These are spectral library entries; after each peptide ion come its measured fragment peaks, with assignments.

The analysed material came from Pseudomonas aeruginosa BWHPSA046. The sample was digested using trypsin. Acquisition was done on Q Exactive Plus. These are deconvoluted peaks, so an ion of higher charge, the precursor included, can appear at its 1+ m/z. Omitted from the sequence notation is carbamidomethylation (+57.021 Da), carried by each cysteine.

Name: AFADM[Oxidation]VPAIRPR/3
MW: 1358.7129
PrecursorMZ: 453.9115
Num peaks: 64
101.0713 2
102.0555 3
110.0715 10
119.0500 3
120.0808 96 F immonium
127.0870 6
129.1025 12
136.0756 63
159.0777 4
159.0919 12
175.1188 15 y1
185.1648 6
191.1176 71 a2
199.1808 3
207.1126 29
219.1130 20 b2
226.1545 3
234.6376 6
235.1085 5
254.1495 3
263.0699 5 int DM[Oxidation]
265.1180 15
270.1089 5
272.1721 3 y2
293.1129 5
307.6865 2
316.1993 3
331.2080 11
334.1064 11 int ADM[Oxidation]
340.7131 3
341.2175 6
346.7132 6 y6-17(2+)
359.2406 6
397.2581 5
415.2075 3
438.9301 2
445.3121 5
458.3082 2
468.2671 19
471.2944 2
488.3182 9
511.3408 3
524.3276 4 y4-17
563.7969 2
567.3347 15
631.3928 14
657.3724 7
674.3979 23
680.4203 6
681.4210 9
692.4191 15 y6-17
709.4459 64 y6
793.5049 4
794.5068 16
807.4561 3
808.5117 12 y7
891.5510 26 y8-64
955.5486 27 y8
1006.5767 32 y9-64
1070.5760 39 y9
1077.6147 100 y10-64
1141.6125 89 y10
1224.6879 6 y11-64
1288.6818 4 y11
Posterior probability: 99%